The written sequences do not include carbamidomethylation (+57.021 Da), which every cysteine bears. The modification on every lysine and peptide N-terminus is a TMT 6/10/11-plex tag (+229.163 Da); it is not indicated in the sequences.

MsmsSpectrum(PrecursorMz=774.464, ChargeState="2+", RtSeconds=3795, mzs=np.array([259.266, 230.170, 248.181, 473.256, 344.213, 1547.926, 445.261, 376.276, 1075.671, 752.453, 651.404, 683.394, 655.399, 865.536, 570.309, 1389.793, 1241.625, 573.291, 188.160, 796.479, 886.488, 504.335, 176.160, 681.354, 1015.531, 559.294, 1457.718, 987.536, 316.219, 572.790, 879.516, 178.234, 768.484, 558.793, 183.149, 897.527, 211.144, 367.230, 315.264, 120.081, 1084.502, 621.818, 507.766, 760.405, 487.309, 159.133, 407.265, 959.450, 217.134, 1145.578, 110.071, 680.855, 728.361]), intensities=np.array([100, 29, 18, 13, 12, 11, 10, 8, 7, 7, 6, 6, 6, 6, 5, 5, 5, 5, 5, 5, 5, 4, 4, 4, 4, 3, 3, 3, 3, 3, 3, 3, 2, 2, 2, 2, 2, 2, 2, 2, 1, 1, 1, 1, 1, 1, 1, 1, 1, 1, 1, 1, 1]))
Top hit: NEPILTFQK
Posterior probability: 0.99
Other candidates: -
Molecular formula: C66[13C]8H120N14[15N]2O19; Cleavages seen: 8 of 8; Protein: RNA 2',3'-cyclic phosphodiesterase (ytlP, O34570); Location: 28-36; Neutral mass: 1546.913 Da; Stretches of unproven order: none
Peak annotations:
230.170	intact tag
473.256	b2
344.213	b1
1547.926	precursor
445.261	a2
376.276	y1
1075.671	y7
752.453	y4
651.404	y3
683.394	b4
655.399	a4
865.536	y5
570.309	b3
796.479	b5
504.335	y2
316.219	a1
879.516	b6-18
768.484	a5
897.527	b6
120.081	immonium F
487.309	y2-17

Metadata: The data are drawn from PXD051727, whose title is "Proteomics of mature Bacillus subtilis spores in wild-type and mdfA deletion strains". Organism: Bacillus subtilis PY79. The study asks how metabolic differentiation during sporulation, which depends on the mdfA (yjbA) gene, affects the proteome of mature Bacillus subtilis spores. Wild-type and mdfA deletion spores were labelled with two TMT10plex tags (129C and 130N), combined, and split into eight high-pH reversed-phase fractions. Conditions of this sample: strain: PY79; material: mature spores; extract: high pH reversed-phase peptide fraction; fraction: 5. Proteolysis: trypsin. Data were collected on Orbitrap Fusion.